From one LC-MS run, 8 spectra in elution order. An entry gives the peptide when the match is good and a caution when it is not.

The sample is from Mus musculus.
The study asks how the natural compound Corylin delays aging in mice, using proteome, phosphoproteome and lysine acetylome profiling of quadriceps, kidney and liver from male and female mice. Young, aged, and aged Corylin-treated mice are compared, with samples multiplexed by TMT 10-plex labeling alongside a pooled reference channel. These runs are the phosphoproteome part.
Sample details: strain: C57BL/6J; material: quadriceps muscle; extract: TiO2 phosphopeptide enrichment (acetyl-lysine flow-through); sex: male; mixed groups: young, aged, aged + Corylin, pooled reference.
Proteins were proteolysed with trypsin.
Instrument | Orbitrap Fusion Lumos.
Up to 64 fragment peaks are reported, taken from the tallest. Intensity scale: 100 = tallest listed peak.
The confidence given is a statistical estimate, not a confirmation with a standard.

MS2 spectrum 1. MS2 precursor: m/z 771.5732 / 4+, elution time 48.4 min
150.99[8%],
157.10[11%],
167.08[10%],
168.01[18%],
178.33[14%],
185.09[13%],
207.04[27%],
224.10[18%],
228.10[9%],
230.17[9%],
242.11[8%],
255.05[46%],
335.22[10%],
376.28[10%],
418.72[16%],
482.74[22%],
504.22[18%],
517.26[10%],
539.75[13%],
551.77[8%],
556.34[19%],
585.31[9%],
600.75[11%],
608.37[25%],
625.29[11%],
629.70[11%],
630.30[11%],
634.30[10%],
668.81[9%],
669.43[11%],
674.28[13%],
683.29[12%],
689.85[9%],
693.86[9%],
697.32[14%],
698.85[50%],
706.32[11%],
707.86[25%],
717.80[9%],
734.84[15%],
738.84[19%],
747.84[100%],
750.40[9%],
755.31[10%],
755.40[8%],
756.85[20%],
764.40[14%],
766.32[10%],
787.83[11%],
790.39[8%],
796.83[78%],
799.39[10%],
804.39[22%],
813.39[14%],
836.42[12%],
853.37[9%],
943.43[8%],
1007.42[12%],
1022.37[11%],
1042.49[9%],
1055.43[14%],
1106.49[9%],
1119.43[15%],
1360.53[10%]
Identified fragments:
168.01: y1
224.10: internal PSG-H2O
230.17: whole tag
242.11: internal PSG
255.05: y2
335.22: b4-H3PO4(2+)
418.72: b5-H3PO4(2+)
482.74: b6-H3PO4(2+)
556.34: b3-H3PO4
634.30: b9-H3PO4(2+)
669.43: b4-H3PO4
674.28: b9-H2O(2+)
683.29: b9(2+)
706.32: b11-H3PO4(2+)
717.80: b10-H2O(2+)
755.31: b11(2+)
756.85: b12-H3PO4(2+)
796.83: b12-H2O(2+)
813.39: b13-H3PO4(2+)
836.42: b5-H3PO4
853.37: b13-H2O(2+)
1022.37: y9
1055.43: y10-CH4SO
1119.43: y10
1360.53: y13
Putative peptide: (tmt)-S(ph)RTLS(ph)QSSESGTLPSGPPGHTM(ox)EVSC(mmts)
Estimated probability: 0.65
Other candidates: (tmt)-SRT(ph)LS(ph)QSSESGTLPSGPPGHTM(ox)EVSC(mmts) 0.25

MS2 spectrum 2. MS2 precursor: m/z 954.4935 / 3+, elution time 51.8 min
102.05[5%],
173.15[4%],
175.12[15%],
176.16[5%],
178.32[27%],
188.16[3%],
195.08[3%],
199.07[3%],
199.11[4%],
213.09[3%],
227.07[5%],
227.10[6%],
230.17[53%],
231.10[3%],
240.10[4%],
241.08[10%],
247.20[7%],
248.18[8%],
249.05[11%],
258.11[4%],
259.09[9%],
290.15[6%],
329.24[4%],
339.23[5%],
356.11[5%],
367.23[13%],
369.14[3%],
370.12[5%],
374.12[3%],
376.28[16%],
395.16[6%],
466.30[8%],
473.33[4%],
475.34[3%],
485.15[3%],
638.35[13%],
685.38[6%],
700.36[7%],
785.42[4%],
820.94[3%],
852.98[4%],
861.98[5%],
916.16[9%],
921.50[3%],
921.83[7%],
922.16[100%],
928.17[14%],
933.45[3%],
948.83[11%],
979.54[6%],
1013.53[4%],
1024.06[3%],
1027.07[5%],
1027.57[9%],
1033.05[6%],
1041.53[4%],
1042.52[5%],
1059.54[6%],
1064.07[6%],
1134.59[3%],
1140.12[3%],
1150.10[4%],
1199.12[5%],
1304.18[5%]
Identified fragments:
102.05: E immonium
175.12: y1
230.17: whole tag
290.15: y2
339.23: a1
367.23: b1
466.30: b2
638.35: b4
700.36: y6-H2O
852.98: b13-H3PO4(2+)
921.50: y16-H3PO4(2+)
921.83: parent-H3PO4(3+)
1041.53: y10-H2O
1042.52: y10-NH3
1059.54: y10
Putative peptide: (tmt)-HVGDLGNVT(ph)AGK(tmt)DGVANVSIEDR
Estimated probability: 0.45
Other candidates: (tmt)-HVGDLGNVTAGK(tmt)DGVANVS(ph)IEDR 0.45

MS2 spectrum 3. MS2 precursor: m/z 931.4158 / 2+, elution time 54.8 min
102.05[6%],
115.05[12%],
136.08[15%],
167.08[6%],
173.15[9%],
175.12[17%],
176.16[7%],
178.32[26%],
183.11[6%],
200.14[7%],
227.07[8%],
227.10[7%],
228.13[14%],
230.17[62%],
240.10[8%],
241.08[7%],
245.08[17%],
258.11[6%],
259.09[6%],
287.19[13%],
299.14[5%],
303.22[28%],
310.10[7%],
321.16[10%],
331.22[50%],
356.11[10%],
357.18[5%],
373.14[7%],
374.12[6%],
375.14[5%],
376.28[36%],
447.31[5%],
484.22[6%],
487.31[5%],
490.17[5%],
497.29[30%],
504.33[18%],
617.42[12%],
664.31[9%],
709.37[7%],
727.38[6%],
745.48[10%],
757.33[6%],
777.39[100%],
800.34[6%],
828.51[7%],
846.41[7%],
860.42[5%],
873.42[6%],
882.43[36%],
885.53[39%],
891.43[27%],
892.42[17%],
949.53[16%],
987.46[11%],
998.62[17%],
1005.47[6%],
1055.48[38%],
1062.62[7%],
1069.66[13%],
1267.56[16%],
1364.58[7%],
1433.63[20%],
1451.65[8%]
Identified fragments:
136.08: Y immonium
175.12: y1
230.17: whole tag
303.22: a1
321.16: y2-NH3
331.22: b1
484.22: y3-NH3
497.29: b3-H3PO4
664.31: y4
709.37: b5-H3PO4
777.39: y5
882.43: parent-H3PO4(2+)
892.42: y6
987.46: b7-H3PO4
1055.48: y7
1267.56: y9
1433.63: y11-H3PO4
Putative peptide: (tmt)-TPS(ph)PDYDLYYYR
Estimated probability: 0.99
Mods: a TMT 6/10/11-plex tag on the N-terminus and phosphorylation on S3
Cleavages seen: 7 of 11
Residues the ladder does not order: P2-S3, P4-D5

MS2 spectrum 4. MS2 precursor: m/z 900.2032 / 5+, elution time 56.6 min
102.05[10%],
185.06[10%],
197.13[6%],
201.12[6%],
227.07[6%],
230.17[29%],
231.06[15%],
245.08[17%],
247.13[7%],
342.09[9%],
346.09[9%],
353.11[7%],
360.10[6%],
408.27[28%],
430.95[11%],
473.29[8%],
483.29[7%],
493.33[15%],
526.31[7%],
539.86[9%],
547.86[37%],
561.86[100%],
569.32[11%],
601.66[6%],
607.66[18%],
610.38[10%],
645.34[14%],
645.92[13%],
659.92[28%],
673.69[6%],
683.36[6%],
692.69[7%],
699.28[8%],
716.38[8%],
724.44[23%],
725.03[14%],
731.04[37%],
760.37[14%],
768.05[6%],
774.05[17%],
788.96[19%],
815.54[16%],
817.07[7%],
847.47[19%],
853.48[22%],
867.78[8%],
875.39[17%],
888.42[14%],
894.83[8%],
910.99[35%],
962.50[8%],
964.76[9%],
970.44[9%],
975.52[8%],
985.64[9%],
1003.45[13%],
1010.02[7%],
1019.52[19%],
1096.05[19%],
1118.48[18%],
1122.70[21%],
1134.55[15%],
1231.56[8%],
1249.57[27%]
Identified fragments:
102.05: E immonium
197.13: internal PV
227.07: internal ED-H2O
230.17: whole tag
231.06: internal DD
245.08: internal ED
247.13: y2
342.09: internal EDD-H2O
346.09: internal DDD
360.10: internal EDD
408.27: b3(2+)
473.29: internal K(tmt)D
483.29: b9(3+)
493.33: b5(2+)
526.31: b10(3+)
561.86: b6(2+)
569.32: b11(3+)
607.66: b12(3+)
610.38: b7(2+)
645.34: internal DGDK(tmt)
659.92: b8(2+)
699.28: internal PVEEED
716.38: internal DK(tmt)DQ
724.44: b9(2+)
788.96: b10(2+)
815.54: b3
847.47: y5
853.48: b11(2+)
910.99: b12(2+)
962.50: y6
975.52: b13(2+)
985.64: b5
1010.02: b14-H3PO4(2+)
1019.52: y7
1096.05: b16-H3PO4(2+)
1122.70: b6
1134.55: y8
1231.56: y9-H2O
1249.57: y9
Putative peptide: (tmt)-LK(tmt)DLGHPVEEEDES(ph)GDQEDDDDEIDDGDK(tmt)DQDI
Estimated probability: 0.99
Mods: a TMT 6/10/11-plex tag on the N-terminus, a TMT 6/10/11-plex tag on K2, phosphorylation on S14 and a TMT 6/10/11-plex tag on K29
Cleavages seen: 16 of 32
Residues the ladder does not order: L1-D3, L4-G5, S14-I24, K29-Q31, D32-I33

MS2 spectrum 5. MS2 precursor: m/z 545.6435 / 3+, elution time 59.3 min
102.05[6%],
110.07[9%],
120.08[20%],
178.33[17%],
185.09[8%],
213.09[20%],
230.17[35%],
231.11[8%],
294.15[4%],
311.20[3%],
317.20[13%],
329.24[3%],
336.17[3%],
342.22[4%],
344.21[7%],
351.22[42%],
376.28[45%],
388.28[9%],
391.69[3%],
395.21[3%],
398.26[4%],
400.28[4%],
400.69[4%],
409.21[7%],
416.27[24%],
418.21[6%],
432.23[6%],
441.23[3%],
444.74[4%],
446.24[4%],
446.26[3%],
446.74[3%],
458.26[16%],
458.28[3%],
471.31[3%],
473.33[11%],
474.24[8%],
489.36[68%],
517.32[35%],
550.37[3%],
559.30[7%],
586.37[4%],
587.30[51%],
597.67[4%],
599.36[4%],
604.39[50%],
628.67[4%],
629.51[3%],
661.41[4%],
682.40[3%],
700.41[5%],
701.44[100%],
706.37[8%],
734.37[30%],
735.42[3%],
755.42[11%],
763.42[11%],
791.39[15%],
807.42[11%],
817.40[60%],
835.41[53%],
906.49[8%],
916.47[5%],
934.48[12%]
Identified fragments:
102.05: E immonium
120.08: F immonium
185.09: internal PD-CO
213.09: internal PD
230.17: whole tag
342.22: y4-H2O(2+)
344.21: b1
351.22: y4(2+)
376.28: y1
441.23: b2-NH3
458.26: b2
489.36: y2
559.30: a3
586.37: y3-H2O
587.30: b3
604.39: y3
701.44: y4
706.37: a4
734.37: b4
807.42: a5
817.40: b5-H2O
835.41: b5
906.49: a6
916.47: b6-H2O
934.48: b6
Putative peptide: (tmt)-NNEFTVPDLK(tmt)
Estimated probability: 0.99
Mods: a TMT 6/10/11-plex tag on the N-terminus and a TMT 6/10/11-plex tag on K10
Cleavages seen: 9 of 9
Residues the ladder does not order: none

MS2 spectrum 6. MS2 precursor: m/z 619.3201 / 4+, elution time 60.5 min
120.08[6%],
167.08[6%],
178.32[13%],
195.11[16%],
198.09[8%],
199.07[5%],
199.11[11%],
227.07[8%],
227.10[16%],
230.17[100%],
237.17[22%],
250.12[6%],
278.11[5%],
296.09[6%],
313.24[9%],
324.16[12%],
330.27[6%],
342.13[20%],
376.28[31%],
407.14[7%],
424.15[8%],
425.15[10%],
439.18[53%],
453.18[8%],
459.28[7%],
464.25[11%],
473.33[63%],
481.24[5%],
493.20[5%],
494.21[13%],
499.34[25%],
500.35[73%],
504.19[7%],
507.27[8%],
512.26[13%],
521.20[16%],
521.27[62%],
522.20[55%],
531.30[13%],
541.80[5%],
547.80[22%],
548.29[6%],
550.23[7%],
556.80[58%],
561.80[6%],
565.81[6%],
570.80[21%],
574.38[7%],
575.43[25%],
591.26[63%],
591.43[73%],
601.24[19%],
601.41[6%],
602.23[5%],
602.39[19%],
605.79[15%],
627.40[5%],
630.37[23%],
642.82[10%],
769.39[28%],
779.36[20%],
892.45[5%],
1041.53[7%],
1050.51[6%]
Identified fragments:
230.17: whole tag
237.17: y2(2+)
376.28: y1
473.33: y2
531.30: b3
574.38: y3
627.40: y4-H2O
630.37: b4
642.82: b10(2+)
769.39: b13-H3PO4(2+)
779.36: b5
892.45: b6
1050.51: b8
Putative peptide: (tmt)-TEAVC(mmts)LSAPHLAS(ph)PPATPK(tmt)
Estimated probability: 0.95
Mods: a TMT 6/10/11-plex tag on the N-terminus, methylthio (MMTS) blocking on C5, phosphorylation on S13 and a TMT 6/10/11-plex tag on K19
Cleavages seen: 9 of 18
Residues the ladder does not order: T1-A3, S7-A8, P9-H10, L11-A16

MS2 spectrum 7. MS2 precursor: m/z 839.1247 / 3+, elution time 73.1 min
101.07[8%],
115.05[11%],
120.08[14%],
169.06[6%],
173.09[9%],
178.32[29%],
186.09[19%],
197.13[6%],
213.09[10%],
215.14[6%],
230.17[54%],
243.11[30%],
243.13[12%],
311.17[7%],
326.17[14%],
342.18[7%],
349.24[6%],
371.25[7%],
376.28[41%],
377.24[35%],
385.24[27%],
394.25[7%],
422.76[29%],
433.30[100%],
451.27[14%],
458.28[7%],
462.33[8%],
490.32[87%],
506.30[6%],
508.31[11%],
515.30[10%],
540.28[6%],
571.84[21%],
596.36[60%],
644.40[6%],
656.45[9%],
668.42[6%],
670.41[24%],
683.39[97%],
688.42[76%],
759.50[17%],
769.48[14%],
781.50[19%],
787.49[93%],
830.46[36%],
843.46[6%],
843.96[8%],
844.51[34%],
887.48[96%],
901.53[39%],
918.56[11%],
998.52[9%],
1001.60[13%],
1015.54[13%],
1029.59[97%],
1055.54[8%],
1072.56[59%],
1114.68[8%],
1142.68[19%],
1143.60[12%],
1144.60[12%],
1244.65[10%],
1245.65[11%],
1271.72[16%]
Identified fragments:
101.07: Q immonium
115.05: internal GG
120.08: F immonium
173.09: internal TA
186.09: internal GQ
215.14: internal LE-CO
230.17: whole tag
243.11: internal GGQ
243.13: internal LE
342.18: internal VGGQ
349.24: a1
376.28: y1
377.24: b1
433.30: y2
462.33: a2
490.32: b2
540.28: internal PTVGGQ
596.36: y3
670.41: b4-H2O
683.39: y4
688.42: b4
759.50: a5
769.48: b5-H2O
787.49: b5
830.46: y5
844.51: b6
887.48: y6
901.53: b7
998.52: y7-NH3
1001.60: a8
1015.54: y7
1029.59: b8
1055.54: y8-NH3
1072.56: y8
1114.68: a9
1142.68: b9
1143.60: y9
1144.60: y9+i
1244.65: y10
1245.65: y10+i
1271.72: b10
Putative peptide: (tmt)-FLPTVGGQLETAGQGFSYGK(tmt)
Estimated probability: 0.99
Mods: a TMT 6/10/11-plex tag on the N-terminus and a TMT 6/10/11-plex tag on K20
Cleavages seen: 18 of 19
Residues the ladder does not order: P3-T4

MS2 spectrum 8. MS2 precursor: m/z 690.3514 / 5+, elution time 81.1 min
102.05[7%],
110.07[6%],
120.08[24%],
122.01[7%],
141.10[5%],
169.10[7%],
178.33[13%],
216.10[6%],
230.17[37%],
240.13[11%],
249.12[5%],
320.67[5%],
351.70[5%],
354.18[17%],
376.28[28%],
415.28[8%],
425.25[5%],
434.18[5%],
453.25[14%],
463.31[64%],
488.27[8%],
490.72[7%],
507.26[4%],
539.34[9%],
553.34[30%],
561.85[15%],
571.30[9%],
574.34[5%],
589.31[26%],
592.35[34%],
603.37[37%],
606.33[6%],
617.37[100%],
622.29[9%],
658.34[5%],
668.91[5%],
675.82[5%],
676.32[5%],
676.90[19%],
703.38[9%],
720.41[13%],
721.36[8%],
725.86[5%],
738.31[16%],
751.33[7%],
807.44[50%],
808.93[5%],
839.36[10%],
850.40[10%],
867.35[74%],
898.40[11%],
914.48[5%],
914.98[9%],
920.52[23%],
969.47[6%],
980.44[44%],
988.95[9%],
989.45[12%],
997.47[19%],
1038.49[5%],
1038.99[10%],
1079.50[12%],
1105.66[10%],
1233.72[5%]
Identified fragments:
102.05: E immonium
120.08: F immonium
141.10: internal PA-CO
169.10: internal PA
216.10: internal NT
230.17: whole tag
240.13: internal PAA
351.70: y4-H2O(2+)
354.18: internal PAAN
376.28: y1
453.25: internal PAANV
463.31: y2
488.27: b3
507.26: internal C(mmts)K(tmt)
571.30: b4-H2O
574.34: y3-H2O
589.31: b4
592.35: y3
606.33: internal C(mmts)K(tmt)V
622.29: internal DC(mmts)K(tmt)
703.38: y4-NH3
720.41: y4
721.36: internal DC(mmts)K(tmt)V
738.31: b5
751.33: internal EDC(mmts)K(tmt)
807.44: y5
839.36: a6
867.35: b6
920.52: y6
980.44: b7
988.95: b13(2+)
989.45: b13(2+)+i
1038.49: b14(2+)
1038.99: b14(2+)+i
1079.50: b8
Putative peptide: (tmt)-GSNTC(mmts)ELVFEDC(mmts)K(tmt)VPAANVLSQESK(tmt)
Estimated probability: 0.99
Mods: a TMT 6/10/11-plex tag on the N-terminus, methylthio (MMTS) blocking on C5, methylthio (MMTS) blocking on C12, a TMT 6/10/11-plex tag on K13 and a TMT 6/10/11-plex tag on K25
Cleavages seen: 14 of 24
Residues the ladder does not order: G1-N3, F9-K13, P15-V19